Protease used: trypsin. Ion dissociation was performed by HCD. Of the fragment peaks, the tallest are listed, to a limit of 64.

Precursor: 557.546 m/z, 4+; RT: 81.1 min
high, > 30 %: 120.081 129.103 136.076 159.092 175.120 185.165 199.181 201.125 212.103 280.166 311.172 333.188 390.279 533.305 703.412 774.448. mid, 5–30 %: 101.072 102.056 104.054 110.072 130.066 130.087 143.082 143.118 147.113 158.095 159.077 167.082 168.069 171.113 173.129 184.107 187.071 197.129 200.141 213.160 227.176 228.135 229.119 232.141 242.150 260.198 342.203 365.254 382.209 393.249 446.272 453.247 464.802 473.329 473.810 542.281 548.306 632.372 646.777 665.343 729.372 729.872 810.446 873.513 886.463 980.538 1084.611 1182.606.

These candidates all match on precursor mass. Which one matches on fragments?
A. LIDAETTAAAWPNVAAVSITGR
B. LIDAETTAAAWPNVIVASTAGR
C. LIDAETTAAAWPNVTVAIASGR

The peptide is LIDAETTAAAWPNVAAVSITGR (A). b and y ions that find a matching peak: 13 for A, 9 for B and 9 for C.

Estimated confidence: secure
Ion assignments: immonium E 102.056, y1-17 158.095, immonium W 159.092, y1 175.120, a2 199.181, b2 227.176, y2 232.141, internal VAA 242.150, internal PNV 311.172, y3 333.188, b3 342.203, internal PNVA 382.209, y4 446.272, internal PNVAA 453.247, y5 533.305, b5 542.281, y6 632.372, y7 703.412, y8 774.448, y9 873.513, y11 1084.611